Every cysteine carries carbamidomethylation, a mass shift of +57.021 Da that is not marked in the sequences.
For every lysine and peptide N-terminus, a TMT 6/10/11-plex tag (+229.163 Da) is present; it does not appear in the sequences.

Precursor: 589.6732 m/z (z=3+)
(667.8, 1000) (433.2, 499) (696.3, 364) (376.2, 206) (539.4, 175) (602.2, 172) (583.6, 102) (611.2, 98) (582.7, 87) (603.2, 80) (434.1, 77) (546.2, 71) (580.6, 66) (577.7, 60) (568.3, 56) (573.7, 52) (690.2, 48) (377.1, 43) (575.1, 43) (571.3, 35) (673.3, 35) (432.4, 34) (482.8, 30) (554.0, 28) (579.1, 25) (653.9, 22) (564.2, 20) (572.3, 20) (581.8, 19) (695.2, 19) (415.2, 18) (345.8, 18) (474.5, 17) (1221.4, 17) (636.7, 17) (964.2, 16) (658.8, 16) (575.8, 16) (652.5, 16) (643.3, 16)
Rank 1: TEGGVSGFISGLGK
Reliability: 99%
Modifications: only the fixed ones; Calculated monoisotopic mass: 1765.9980 Da; Bonds covered: 6 of 13; Protein match: Vacuolar protein sorting 13D (Vps13d, B1ART2); Position in protein: 4176-4189; Neutral mass: 1765.998 Da; Order not fixed by the main ion series: T1-F8
Annotation: 376.2 is y1; 377.1 is y1 iso1; 433.2 is y2; 434.1 is y2 iso1; 482.8 is b8(2+); 539.4 is b9(2+) or y9-17(2+); 573.7 is b10-18(2+); 582.7 is b10(2+); 583.6 is precursor-18(3+); 602.2 is b11-18(2+); 611.2 is b11(2+); 667.8 is b12(2+); 690.2 is y5; 696.3 is b13(2+)

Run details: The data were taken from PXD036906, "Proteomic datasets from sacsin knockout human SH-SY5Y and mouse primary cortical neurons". Species: Mus musculus. Protease used: trypsin. Note that fragmentation was by CID. Fragment masses are of low resolution, good to about 0.5 m/z.